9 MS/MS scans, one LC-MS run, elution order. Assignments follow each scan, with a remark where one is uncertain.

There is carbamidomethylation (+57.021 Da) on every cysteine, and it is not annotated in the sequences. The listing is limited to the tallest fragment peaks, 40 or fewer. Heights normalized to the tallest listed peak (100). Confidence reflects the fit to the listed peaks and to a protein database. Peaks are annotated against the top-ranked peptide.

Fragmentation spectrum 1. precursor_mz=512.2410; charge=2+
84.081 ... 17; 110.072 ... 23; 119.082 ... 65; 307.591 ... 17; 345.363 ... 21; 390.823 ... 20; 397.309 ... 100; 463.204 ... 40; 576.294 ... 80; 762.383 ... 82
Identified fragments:
463.204 → y4
576.294 → y5 +I
762.383 → y7 +SV
Peptide call: TCSVIACGR
Assignment confidence: 80%
Alternatives: none of these [20%]
Measured neutral mass: 1022.467 Da

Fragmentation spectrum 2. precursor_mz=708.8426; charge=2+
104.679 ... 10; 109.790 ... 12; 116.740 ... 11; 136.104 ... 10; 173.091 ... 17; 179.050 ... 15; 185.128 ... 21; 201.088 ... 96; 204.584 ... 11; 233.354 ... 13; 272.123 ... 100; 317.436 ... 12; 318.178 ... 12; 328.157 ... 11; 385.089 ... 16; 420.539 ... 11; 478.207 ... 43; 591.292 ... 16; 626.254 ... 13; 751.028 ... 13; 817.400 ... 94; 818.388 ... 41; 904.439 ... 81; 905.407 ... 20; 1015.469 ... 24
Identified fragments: no ion series assigned
Peptide call: no peptide assigned
Measured neutral mass: 1415.671 Da

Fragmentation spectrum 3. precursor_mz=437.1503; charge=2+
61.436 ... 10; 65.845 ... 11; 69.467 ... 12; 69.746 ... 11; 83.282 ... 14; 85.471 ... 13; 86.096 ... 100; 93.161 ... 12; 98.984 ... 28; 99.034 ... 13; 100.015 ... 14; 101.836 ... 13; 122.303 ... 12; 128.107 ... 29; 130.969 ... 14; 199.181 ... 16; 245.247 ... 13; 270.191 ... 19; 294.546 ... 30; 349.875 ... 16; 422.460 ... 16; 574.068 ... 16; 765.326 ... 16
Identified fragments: no ion series assigned
Peptide call: unassigned
Measured neutral mass: 872.286 Da

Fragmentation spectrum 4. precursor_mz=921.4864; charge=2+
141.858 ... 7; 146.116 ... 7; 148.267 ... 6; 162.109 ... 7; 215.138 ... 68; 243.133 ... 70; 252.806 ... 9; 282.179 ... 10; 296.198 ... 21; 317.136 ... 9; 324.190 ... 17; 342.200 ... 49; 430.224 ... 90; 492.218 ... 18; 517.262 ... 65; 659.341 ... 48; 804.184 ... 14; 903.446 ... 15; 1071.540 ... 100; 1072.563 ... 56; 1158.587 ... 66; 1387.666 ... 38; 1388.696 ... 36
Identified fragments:
430.224 → y4
517.262 → y5 +S
659.341 → y7 +AA
903.446 → y9 +LM
1071.540 → y11 +PA
1158.587 → y12 +S
1387.666 → y14 +TQ
243.133 → b2 +EI
342.200 → b3 +V
324.190 → b3-H2O
215.138 → a2
282.179 → internal PAL
Peptide call: EIVLTQSPALMAASPGEK
Assignment confidence: 99%
Calculated monoisotopic mass: 1840.9605 Da | Measured neutral mass: 1840.958 Da

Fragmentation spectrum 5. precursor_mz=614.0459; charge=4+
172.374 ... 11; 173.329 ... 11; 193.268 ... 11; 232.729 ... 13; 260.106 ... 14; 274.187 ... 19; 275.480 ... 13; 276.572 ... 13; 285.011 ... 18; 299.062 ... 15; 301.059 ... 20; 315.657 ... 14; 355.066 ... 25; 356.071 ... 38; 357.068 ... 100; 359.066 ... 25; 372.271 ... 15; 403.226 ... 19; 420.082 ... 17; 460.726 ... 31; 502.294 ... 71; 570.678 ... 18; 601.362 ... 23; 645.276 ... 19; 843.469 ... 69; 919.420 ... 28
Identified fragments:
274.187 → y2 +VR
403.226 → y3 +E
502.294 → y4 +V
601.362 → y5 +V
843.469 → y7 +NQ
260.106 → b3 +AMG
Peptide call: AMGVPMMGLDYSDEINQVVEVR
Assignment confidence: 90%
Calculated monoisotopic mass: 2452.1437 Da | Measured neutral mass: 2452.154 Da

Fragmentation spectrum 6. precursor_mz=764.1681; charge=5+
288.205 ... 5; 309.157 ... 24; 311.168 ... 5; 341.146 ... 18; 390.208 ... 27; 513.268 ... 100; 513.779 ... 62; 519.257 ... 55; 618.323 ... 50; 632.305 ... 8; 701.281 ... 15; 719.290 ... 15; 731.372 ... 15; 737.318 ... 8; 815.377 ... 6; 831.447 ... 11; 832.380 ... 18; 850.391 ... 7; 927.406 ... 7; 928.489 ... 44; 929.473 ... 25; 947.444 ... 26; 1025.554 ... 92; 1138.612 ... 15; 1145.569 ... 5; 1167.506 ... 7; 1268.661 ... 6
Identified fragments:
390.208 → y4
519.257 → y5 +E
618.323 → y6 +V
831.447 → y8 +NV
928.489 → y9 +P
1025.554 → y10 +P
513.268 → y10²⁺
1138.612 → y11 +L
737.318 → b6
850.391 → b7 +L
341.146 → b3-H2O
719.290 → b6-H2O
832.380 → b7-H2O
309.157 → internal PPN
Peptide call: EQTYNTLLCPQDTELQDNWSLELPPNVVEGSAR
Assignment confidence: 90%
Calculated monoisotopic mass: 3815.7948 Da | Measured neutral mass: 3815.804 Da

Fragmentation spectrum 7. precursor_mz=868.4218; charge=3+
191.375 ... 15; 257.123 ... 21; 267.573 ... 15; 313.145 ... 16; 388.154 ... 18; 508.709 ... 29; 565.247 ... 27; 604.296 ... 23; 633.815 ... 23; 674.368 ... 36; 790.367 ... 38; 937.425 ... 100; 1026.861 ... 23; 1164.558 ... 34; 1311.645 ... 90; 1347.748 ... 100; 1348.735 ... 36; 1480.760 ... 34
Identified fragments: no ion series assigned
Peptide call: unassigned
Measured neutral mass: 2602.244 Da

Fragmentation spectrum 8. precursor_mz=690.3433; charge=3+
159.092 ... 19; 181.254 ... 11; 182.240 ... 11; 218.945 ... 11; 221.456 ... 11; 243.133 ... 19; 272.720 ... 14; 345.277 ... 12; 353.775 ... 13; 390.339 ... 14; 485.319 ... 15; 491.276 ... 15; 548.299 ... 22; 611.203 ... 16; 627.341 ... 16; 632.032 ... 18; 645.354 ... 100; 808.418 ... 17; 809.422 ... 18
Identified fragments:
491.276 → y5
548.299 → y6 +G
645.354 → y7 +P
808.418 → y8 +Y
627.341 → y7-H2O
243.133 → internal LE
159.092 → immonium W
Peptide call: SGQGLEWIGWFYPGSGSIK
Assignment confidence: 60%
Alternatives: none of these [40%]
Measured neutral mass: 2068.008 Da

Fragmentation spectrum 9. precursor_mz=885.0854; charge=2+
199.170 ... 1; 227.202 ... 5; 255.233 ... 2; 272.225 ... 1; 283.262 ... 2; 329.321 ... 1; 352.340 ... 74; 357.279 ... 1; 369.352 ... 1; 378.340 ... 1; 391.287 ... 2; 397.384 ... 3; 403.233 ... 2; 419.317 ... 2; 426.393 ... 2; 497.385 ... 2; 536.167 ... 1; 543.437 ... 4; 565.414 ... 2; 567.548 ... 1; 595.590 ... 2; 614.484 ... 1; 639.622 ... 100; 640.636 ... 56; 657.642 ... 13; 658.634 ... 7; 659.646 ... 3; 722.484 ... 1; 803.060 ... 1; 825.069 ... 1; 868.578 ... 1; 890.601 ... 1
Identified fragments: no ion series assigned
Peptide call: unidentified
Measured neutral mass: 1768.156 Da

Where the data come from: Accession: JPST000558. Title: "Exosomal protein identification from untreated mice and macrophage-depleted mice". Sample from Mus musculus. The study asks which proteins on plasma-derived exosomes may relate to exosome clearance, which is delayed in mice lacking macrophages. Exosomes from the plasma of macrophage-depleted mice and of untreated control mice were compared by proteomics, with three samples per group. Protein digestion was performed with trypsin. MS/MS acquired on Q Exactive.